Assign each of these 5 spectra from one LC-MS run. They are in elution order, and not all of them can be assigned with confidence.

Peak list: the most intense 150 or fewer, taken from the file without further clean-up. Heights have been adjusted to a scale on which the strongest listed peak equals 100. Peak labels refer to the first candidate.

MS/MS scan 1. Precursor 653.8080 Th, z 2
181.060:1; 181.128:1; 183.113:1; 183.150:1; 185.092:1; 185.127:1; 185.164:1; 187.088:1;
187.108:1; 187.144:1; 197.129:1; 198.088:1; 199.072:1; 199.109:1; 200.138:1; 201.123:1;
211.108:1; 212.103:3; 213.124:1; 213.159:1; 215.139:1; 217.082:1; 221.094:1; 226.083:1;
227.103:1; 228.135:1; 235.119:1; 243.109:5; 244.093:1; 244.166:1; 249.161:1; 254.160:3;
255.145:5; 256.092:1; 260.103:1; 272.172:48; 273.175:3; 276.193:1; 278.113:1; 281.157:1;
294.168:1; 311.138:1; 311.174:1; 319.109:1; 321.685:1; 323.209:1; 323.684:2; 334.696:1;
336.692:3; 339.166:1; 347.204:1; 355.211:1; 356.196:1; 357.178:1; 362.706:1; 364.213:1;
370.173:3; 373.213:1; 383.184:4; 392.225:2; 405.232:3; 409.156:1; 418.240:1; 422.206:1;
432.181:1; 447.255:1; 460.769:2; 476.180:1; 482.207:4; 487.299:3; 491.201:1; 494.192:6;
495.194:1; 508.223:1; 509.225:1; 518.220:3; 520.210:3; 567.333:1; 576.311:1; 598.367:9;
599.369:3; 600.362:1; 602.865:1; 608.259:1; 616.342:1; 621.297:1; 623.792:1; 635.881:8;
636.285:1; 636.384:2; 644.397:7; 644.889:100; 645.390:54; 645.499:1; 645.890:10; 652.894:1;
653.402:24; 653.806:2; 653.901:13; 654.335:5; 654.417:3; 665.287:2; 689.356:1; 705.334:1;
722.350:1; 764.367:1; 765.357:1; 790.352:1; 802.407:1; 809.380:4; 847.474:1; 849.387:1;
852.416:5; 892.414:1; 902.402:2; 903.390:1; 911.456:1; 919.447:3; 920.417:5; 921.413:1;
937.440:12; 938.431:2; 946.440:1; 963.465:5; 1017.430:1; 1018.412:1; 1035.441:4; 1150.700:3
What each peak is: no ion series assigned
Candidate sequences: unidentified

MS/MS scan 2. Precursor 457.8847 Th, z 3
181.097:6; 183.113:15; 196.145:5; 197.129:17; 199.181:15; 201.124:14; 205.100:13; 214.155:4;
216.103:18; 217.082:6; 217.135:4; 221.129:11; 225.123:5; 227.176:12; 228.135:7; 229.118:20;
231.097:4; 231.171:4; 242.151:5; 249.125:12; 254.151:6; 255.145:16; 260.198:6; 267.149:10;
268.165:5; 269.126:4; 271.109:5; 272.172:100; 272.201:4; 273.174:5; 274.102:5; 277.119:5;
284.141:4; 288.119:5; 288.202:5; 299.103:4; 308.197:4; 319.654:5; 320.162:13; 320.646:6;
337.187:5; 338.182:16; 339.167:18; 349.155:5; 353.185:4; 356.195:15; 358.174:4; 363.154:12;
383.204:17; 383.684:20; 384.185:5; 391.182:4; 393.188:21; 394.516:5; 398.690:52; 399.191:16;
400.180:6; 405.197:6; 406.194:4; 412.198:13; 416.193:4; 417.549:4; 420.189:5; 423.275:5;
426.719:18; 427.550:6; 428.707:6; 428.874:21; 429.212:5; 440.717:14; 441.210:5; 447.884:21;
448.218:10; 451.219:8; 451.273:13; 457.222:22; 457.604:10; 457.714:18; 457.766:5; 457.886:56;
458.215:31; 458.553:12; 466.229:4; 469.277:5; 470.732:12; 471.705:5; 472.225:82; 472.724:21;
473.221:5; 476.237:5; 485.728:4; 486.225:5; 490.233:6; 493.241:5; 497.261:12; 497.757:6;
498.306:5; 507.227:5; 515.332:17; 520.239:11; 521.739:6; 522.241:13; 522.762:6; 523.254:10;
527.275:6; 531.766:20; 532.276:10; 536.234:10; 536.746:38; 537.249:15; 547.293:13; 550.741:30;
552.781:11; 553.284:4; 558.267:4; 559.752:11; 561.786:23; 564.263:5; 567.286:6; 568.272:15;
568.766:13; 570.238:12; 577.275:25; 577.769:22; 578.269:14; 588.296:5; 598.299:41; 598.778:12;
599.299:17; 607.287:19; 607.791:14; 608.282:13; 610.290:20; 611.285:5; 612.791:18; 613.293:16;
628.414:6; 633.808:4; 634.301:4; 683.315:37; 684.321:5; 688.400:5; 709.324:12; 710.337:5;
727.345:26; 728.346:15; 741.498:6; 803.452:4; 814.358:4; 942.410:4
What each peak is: no ion series assigned
Candidate sequences: not identified

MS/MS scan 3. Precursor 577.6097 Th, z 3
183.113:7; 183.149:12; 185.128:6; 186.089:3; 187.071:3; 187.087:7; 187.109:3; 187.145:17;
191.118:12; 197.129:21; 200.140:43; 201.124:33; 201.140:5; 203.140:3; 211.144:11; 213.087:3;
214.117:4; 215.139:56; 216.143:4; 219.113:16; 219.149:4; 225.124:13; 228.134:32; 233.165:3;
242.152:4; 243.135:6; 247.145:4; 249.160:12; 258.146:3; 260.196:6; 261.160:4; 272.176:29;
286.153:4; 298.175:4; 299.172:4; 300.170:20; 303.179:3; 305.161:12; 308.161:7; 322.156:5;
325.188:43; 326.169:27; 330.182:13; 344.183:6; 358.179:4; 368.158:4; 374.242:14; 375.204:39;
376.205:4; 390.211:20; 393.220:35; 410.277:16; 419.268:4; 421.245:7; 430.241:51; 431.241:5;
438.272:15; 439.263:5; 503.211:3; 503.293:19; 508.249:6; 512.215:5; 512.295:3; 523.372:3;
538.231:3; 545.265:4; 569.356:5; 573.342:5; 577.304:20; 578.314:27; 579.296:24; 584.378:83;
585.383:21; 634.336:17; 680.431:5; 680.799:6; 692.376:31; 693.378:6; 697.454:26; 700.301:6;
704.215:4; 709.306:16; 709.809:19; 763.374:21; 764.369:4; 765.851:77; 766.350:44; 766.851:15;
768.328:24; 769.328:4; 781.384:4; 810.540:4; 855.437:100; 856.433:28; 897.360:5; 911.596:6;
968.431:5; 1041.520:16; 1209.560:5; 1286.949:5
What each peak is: 303.179 y2, 390.211 y3, 503.293 y4, 634.336 y5, 763.374 y6, 680.799 y11^2, 709.306 y12^2, 765.851 y13^2, 201.124 b2, 968.431 b9, 286.153 y2-NH3, 700.301 y12-H2O^2, 183.113 b2-H2O, 709.809 y12^2 M+1, 766.350 y13^2 M+1, 766.851 y13^2 M+2
Candidate sequences:
1) TVLGSMELDEMLSQR with a sodium ion in place of a proton (+21.982 Da) (unlocalised) (90%)

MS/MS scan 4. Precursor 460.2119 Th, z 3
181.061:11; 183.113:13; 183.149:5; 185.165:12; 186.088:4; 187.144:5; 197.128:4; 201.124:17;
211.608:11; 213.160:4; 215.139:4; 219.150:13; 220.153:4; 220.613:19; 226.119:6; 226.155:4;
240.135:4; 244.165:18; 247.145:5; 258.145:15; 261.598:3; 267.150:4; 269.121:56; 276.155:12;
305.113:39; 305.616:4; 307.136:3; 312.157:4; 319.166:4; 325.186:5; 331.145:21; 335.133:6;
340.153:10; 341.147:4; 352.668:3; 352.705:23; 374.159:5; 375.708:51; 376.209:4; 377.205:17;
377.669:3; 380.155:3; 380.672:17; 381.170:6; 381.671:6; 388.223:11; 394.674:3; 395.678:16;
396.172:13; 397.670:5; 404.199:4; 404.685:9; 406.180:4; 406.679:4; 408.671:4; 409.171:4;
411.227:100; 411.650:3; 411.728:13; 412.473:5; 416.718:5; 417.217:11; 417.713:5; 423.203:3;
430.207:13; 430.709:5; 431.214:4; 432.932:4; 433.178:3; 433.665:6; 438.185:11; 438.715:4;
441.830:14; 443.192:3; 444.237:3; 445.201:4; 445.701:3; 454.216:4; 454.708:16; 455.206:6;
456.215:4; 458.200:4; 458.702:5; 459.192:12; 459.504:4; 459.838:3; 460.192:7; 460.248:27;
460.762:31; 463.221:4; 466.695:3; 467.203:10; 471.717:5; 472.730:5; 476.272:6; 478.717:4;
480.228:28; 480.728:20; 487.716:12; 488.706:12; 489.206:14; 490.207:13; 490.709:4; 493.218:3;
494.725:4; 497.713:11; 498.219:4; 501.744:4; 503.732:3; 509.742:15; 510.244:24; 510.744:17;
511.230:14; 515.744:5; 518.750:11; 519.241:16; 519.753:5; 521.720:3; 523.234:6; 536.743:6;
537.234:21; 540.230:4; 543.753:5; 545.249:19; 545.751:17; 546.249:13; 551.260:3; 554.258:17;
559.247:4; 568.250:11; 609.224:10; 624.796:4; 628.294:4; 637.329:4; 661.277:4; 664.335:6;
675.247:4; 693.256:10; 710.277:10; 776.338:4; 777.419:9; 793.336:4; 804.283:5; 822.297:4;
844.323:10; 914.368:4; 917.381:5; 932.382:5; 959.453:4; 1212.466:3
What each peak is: no ion series assigned
Candidate sequences: none found

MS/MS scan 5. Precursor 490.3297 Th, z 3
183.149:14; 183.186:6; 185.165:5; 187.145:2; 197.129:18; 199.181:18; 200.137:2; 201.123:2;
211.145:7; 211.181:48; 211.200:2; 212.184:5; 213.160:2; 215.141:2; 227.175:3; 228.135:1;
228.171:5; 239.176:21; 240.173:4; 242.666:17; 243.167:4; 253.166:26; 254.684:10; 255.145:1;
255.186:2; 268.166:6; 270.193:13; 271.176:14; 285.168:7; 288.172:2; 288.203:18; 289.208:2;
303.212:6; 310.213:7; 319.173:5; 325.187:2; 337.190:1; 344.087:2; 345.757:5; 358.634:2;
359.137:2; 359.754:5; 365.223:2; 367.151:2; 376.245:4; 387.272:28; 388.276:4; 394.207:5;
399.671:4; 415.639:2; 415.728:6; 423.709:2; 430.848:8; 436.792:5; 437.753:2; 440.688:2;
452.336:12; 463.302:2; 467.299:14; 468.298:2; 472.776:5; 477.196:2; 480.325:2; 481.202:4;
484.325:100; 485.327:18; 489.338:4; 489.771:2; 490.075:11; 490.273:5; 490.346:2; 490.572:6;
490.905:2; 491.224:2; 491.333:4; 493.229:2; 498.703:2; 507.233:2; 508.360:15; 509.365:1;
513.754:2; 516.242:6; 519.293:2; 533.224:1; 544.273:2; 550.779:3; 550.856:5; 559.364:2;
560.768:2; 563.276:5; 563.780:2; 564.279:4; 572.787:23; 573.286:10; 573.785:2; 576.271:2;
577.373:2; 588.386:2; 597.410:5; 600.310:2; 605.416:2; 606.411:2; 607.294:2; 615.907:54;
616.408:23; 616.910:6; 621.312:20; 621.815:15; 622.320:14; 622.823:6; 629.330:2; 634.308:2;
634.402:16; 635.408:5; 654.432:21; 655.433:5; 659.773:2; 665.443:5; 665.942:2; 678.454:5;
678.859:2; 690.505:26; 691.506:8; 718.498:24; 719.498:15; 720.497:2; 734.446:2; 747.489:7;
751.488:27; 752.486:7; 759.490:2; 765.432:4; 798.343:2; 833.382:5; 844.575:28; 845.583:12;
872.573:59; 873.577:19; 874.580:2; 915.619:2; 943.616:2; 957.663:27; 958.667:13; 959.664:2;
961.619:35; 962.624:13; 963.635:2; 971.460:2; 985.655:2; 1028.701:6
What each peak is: 288.203 y2, 387.272 y3, 484.325 y4, 242.666 y4^2, 597.410 y5, 654.432 y6, 751.488 y7, 376.245 y7^2, 961.619 y9, 559.364 y10^2, 615.907 y11^2, 665.443 y12^2, 239.176 b2, 508.360 b4, 254.684 b4^2, 605.416 b5, 303.212 b5^2, 718.498 b6, 359.754 b6^2, 872.573 b8, 436.792 b8^2, 985.655 b9, 270.193 y2-H2O, 271.176 y2-NH3, 467.299 y4-NH3, 550.856 y10-NH3^2, 588.386 b5-NH3, 211.181 a2, 690.505 a6, 844.575 a8, 957.663 a9, 183.149 PL-CO internal, 185.165 VI-CO internal, 197.129 PV internal, 211.145 PL internal, 213.160 VI internal, 268.166 LPG internal, 310.213 LPV internal, 577.373 PGLPVI internal, 212.184 a2 M+1, 243.167 y4^2 M+1, 255.186 b4^2 M+1, 289.208 y2 M+1, 388.276 y3 M+1, 468.298 y4-NH3 M+1, 485.327 y4 M+1, 509.365 b4 M+1, 616.408 y11^2 M+1, 616.910 y11^2 M+2, 655.433 y6 M+1, 665.942 y12^2 M+1, 691.506 a6 M+1, 719.498 b6 M+1, 720.497 b6 M+2, 752.486 y7 M+1, 845.583 a8 M+1, 873.577 b8 M+1, 874.580 b8 M+2, 958.667 a9 M+1, 959.664 a9 M+2, 962.624 y9 M+1, 963.635 y9 M+2
Candidate sequences:
1) [+26.0157]-IVIRPLPGLPVIR (85%)
2) something else (15%)
Theoretical neutral mass: 1467.9653 Da
Precursor error: +1.3 ppm

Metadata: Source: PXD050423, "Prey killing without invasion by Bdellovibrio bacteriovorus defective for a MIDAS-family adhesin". Urea denaturation, TCEP reduction, chloroacetamide alkylation, LysC and trypsin digestion, C18 stage-tip desalting; nanoLC (C18, 120 min gradient) on Q Exactive, DDA, HCD. Conditions of this sample: organism: Escherichia coli prey with Bdellovibrio bacteriovorus predator; strain: B. bacteriovorus HD100 Δbd0875 on E. coli S17-1; material: empty bdelloplasts enriched by Percoll gradient; genotype: predator deletion of bd0875 (MIDAS adhesin). enzyme=trypsin. Acquisition details: instrument Q Exactive, fragmentation HCD.